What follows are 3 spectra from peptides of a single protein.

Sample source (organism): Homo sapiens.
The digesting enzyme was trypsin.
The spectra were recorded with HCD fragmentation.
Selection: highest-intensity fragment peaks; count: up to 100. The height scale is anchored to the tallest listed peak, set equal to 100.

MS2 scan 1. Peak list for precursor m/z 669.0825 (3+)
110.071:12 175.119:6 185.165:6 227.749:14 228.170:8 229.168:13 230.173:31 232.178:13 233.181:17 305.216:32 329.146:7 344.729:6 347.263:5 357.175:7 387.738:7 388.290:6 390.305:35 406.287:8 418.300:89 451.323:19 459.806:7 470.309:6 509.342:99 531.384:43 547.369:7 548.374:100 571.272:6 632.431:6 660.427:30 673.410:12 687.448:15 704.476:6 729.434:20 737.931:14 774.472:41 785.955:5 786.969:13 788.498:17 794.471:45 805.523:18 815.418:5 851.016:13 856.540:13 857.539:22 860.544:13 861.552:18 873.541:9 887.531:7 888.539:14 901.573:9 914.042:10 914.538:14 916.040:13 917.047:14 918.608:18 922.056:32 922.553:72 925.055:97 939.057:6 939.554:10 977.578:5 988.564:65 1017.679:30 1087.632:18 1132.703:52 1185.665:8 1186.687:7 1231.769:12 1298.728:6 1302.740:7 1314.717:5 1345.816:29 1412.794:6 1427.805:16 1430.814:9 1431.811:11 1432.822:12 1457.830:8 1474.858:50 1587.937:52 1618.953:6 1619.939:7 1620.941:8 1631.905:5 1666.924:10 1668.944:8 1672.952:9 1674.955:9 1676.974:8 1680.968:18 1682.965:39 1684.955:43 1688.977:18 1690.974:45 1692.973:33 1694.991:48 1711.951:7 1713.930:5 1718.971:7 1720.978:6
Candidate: [TMTpro]-IIENVDVITRPK[TMTpro]
Estimated probability: 99%
Matched peaks:
451.32,y(1)
548.37,y(2)
704.48,y(3)
805.52,y(4)
918.61,y(5)
459.81,y(5)(2+)
1017.68,y(6)
509.34,y(6)(2+)
1132.70,y(7)
1231.77,y(8)
1345.82,y(9)
673.41,y(9)(2+)
1474.86,y(10)
737.93,y(10)(2+)
1587.94,y(11)
794.47,y(11)(2+)
418.30,b(1)
531.38,b(2)
660.43,b(3)
774.47,b(4)
873.54,b(5)
988.56,b(6)
1087.63,b(7)
729.43,b(10)(2+)
687.45,y(3)-NH3
788.50,y(4)-NH3
901.57,y(5)-NH3
1457.83,y(10)-NH3
785.96,y(11)-NH3(2+)
390.31,a(1)
632.43,a(3)
329.15,int. NVD
357.18,int. IEN
470.31,int. VITR
305.22,cleaved tag

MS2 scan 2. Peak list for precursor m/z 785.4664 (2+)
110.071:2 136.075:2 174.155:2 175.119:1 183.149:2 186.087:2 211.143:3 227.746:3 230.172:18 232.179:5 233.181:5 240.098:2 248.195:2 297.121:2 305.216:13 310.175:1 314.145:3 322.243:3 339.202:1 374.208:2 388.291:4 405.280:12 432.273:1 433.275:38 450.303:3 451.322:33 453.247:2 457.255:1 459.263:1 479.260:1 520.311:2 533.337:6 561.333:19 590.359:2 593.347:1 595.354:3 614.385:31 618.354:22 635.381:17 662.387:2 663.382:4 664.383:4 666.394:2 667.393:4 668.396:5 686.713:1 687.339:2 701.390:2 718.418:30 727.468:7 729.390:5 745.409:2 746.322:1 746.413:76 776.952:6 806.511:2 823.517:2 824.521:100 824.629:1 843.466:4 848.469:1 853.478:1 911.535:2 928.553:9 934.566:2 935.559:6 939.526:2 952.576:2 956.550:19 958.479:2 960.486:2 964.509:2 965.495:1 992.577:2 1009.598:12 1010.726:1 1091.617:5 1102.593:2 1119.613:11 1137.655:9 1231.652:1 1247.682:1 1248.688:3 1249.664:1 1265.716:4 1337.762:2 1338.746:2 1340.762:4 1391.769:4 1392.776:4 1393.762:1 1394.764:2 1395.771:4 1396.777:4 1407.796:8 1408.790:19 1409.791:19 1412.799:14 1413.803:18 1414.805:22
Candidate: [TMTpro]-QQGQPLYK[TMTpro]
Estimated probability: 99%
Matched peaks:
451.32,y(1)
614.39,y(2)
727.47,y(3)
824.52,y(4)
952.58,y(5)
1009.60,y(6)
1137.66,y(7)
433.28,b(1)
561.33,b(2)
618.35,b(3)
746.41,b(4)
843.47,b(5)
956.55,b(6)
1119.61,b(7)
806.51,y(4)-H2O
935.56,y(5)-NH3
992.58,y(6)-NH3
729.39,b(4)-NH3
939.53,b(6)-NH3
1102.59,b(7)-NH3
405.28,a(1)
533.34,a(2)
590.36,a(3)
718.42,a(4)
928.55,a(6)
1091.62,a(7)
776.95,prec-NH3(2+)
183.15,int. PL-CO
186.09,int. QG
211.14,int. PL
314.15,int. QGQ
339.20,int. QPL
374.21,int. PLY
136.08,imm. Y
305.22,cleaved tag

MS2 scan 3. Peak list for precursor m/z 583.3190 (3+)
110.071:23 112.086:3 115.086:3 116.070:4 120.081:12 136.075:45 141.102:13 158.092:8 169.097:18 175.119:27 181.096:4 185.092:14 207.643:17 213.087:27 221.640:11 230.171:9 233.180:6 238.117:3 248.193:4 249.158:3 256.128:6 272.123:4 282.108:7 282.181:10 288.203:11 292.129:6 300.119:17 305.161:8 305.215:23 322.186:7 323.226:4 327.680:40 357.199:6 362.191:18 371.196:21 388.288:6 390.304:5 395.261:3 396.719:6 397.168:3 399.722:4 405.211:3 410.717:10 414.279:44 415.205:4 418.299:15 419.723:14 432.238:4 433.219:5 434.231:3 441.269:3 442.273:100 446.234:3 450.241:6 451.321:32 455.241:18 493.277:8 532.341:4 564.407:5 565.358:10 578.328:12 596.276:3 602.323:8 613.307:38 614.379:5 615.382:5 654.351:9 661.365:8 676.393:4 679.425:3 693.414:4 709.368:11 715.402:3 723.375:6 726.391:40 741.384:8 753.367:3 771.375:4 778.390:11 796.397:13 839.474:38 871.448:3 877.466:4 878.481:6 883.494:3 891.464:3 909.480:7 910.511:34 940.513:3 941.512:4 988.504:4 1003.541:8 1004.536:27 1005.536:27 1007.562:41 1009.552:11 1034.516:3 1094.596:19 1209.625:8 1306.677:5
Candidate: [TMTpro]-HPDSPALLYQFR
Estimated probability: 99%
Matched peaks:
175.12,y(1)
322.19,y(2)
450.24,y(3)
613.31,y(4)
726.39,y(5)
839.47,y(6)
910.51,y(7)
1007.56,y(8)
1094.60,y(9)
1209.63,y(10)
1306.68,y(11)
442.27,b(1)
221.64,b(1)(2+)
654.35,b(3)
327.68,b(3)(2+)
741.38,b(4)
371.20,b(4)(2+)
419.72,b(5)(2+)
909.48,b(6)
455.24,b(6)(2+)
158.09,y(1)-NH3
305.16,y(2)-NH3
432.24,y(3)-H2O
433.22,y(3)-NH3
596.28,y(4)-NH3
709.37,y(5)-NH3
723.38,b(4)-H2O
362.19,b(4)-H2O(2+)
410.72,b(5)-H2O(2+)
891.46,b(6)-H2O
446.23,b(6)-H2O(2+)
1004.54,b(7)-H2O
414.28,a(1)
141.10,int. PA-CO
169.10,int. PA
185.09,int. SP
213.09,int. PD
238.12,int. SPA-H2O
256.13,int. SPA
282.11,int. PDS-H2O
282.18,int. PAL
292.13,int. YQ
300.12,int. PDS
395.26,int. PALL
397.17,int. PDSP
405.21,int. LYQ
110.07,imm. H
112.09,imm. R-NH3
120.08,imm. F
136.08,imm. Y
305.22,cleaved tag
1005.54,b(7)-H2O M+1

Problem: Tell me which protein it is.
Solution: Actin-related protein 8 (ACTR8, Q9H981).

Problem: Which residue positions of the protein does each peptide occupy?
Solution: QQGQPLYK (81-88), HPDSPALLYQFR (369-380), IIENVDVITRPK (566-577).

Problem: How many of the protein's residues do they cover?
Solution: The peptides cover 32 of the 624 residues, i.e. 5%.